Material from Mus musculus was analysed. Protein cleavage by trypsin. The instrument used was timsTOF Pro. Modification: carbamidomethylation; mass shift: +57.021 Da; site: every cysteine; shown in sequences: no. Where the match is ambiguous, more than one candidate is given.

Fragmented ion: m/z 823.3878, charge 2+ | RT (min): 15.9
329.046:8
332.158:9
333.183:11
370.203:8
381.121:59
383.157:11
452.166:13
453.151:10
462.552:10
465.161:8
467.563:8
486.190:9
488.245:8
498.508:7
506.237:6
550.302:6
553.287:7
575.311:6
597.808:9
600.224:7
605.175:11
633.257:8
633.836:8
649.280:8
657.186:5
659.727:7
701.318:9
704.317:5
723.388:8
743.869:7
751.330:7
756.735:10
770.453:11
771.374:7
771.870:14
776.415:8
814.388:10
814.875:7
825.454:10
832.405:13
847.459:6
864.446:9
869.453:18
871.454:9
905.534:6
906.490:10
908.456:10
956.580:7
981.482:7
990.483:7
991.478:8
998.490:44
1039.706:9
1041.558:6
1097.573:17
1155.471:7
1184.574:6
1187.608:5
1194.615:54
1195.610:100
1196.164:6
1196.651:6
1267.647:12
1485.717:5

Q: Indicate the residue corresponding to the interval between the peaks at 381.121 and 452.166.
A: gap=71.045; residue=alanine (A); residue mass=71.037

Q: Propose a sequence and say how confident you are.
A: CGYAPVEFFLEGTR, 0.99

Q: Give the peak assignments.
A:
- 332.158: internal YAP
- 333.183: y3+
- 381.121: b3+
- 452.166: b4+
- 575.311: y5+
- 597.808: y10++
- 814.388: parent-H2O++
- 814.875: parent-NH3++
- 869.453: y7+
- 981.482: y8-NH3+
- 998.490: y8+
- 1097.573: y9+
- 1194.615: y10+
- 1485.717: y13+

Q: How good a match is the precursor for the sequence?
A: The calculated m/z equals 823.3876; accordingly, the error equals +0.3 ppm.

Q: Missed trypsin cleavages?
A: None were missed.

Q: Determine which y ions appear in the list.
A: y3, y5, y7, y8, y9, y10 and y13.